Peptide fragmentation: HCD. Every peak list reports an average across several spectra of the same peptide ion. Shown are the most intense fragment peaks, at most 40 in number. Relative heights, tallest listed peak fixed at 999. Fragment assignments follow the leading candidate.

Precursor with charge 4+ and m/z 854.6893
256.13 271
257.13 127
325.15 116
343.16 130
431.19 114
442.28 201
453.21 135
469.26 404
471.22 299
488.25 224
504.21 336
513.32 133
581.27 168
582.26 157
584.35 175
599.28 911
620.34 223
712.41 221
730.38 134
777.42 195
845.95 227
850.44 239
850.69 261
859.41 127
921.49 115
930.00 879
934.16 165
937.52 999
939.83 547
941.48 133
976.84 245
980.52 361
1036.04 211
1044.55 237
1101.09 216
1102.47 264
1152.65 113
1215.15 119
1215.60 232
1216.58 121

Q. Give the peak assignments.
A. y4 at 442.28, y5 +A at 513.32, y6 +A at 584.35, y7 +Q at 712.41, y9 +PQ at 937.52, y9(2+) at 469.26, y11 +SK at 1152.65, y15(2+) at 777.42, y16(2+) +H at 845.95, y18(2+) +PA at 930.00, y18(3+) at 620.34, y19(2+) +T at 980.52, y20(2+) +Q at 1044.55, y21(2+) +L at 1101.09, y23(2+) +DL at 1215.15, y26(3+) +PYQ at 939.83, b3 +PAS at 256.13, b4 +S at 343.16, b5 +Q at 471.22, b6 +Q at 599.28, y18-NH3(2+) at 921.49, y20-NH3(2+) at 1036.04, b4-H2O at 325.15, b5-H2O at 453.21, b6-H2O at 581.27, b6-NH3 at 582.26, precursor-NH3(4+) at 850.44, QQ internal at 257.13, SSQQ internal at 431.19, PYQD internal at 504.21, PYQDLL internal at 730.38, precursor-NH3(4+) iso1 at 850.69

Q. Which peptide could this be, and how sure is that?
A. PASSQQPYQDLLQTPAHTTAQSKPQQAAPVAR
Assignment confidence: firm

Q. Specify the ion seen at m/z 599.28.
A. The annotation at m/z 599.28 is b6, which stands for the first 6 residues (PASSQQ), charge 1+.

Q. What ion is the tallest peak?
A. m/z 937.52 corresponds to y9, i.e. the last 9 residues (PQQAAPVAR), charge 1+.

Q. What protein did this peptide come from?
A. Cell division protein FtsN (ftsN, P29131), residues 200 to 231.